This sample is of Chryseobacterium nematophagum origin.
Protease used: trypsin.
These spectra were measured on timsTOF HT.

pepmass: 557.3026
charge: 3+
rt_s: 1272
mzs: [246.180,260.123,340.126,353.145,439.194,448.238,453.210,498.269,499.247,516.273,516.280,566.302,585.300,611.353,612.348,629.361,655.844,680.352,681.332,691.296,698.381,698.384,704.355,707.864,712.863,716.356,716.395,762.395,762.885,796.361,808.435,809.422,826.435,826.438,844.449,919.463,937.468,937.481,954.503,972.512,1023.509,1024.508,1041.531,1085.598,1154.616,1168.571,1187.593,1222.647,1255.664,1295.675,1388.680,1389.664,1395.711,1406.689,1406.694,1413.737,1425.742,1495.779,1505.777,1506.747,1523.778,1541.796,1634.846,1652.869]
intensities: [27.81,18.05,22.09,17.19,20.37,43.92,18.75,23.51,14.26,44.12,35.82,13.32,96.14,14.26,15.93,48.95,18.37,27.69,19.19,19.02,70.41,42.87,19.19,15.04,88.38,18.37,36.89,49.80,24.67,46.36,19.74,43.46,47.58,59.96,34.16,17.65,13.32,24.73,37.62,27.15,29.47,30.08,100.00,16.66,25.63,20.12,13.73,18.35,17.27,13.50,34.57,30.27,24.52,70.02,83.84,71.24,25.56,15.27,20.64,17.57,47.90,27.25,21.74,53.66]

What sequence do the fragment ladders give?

The precursor appears at m/z 557.3026 with charge 3+; its neutral mass is 1668.886 Da.

Reading the y ions from the C-terminus, with water plus a proton (19.018) as the start:
y2 246.180: +227.162 = a gap consistent with K + V
y4 448.238: +202.058 = a gap consistent with A + M, or D + S
y5 585.300: +137.062 = H
y6 698.384: +113.084 = L/I
y7 826.438: +128.054 = Q
y8 954.503: +128.065 = Q
y9 1041.531: +87.028 = S
y10 1154.616: +113.085 = L/I
y11 1255.664: +101.048 = T
y13 1413.737: +158.073 = a gap consistent with A + S, or G + T
y14 1541.796: +128.059 = Q
From the final y ion to the full peptide (MH+): 128.10 = K

In the b series, reading runs from the N-terminus and begins at a proton (1.007):
b? 516.280: +515.273 = a gap (residues unknown)
b? 629.361: +113.081 = L/I
b? 716.395: +87.034 = S
b? 844.449: +128.054 = Q
b? 972.512: +128.063 = Q
b? 1085.598: +113.086 = L/I
b? 1222.647: +137.049 = H
b? 1523.778: +301.131 = a gap (residues unknown)
Delta (MH+ - H2O - last b): 128.10 = K

b 1523.778 plus y 246.180 differs from the neutral mass plus two protons by 99.06 = V

From these steps alone: KQ[gap 158.073]TLSQQLH[gap 202.058]VK. I and L are not distinguished.

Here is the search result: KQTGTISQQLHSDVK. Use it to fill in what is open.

- TG: calculated 158.069, observed 158.073
- SD: calculated 202.059, observed 202.058
Whole peptide: calculated 1668.879 Da, measured 1668.886.

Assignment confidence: 99%
What each peak is: y2 = 246.180, y4 = 448.238, y5 = 585.300, y6 = 698.384, y7 = 826.438, y8 = 954.503, y9 = 1041.531, y10 = 1154.616, y11 = 1255.664, y13 = 1413.737, y14 = 1541.796, b5 = 516.280, b6 = 629.361, b7 = 716.395, b8 = 844.449, b9 = 972.512, b10 = 1085.598, b11 = 1222.647, b13++ = 712.863, b14 = 1523.778, b14++ = 762.395, y7-H2O = 808.435, y7-NH3 = 809.422, y8-NH3 = 937.468, y9-NH3 = 1024.508, y12-NH3 = 1295.675, y13-H2O = 1395.711, y14-NH3++ = 762.885, b5-H2O = 498.269, b5-NH3 = 499.247, b6-H2O = 611.353, b13-H2O = 1406.694, b13-NH3++ = 704.355, b14-H2O = 1505.777, b14-NH3 = 1506.747, a14 = 1495.779, internal TGT = 260.123, internal HSD = 340.126, internal HSDV = 439.194, internal LHSD = 453.210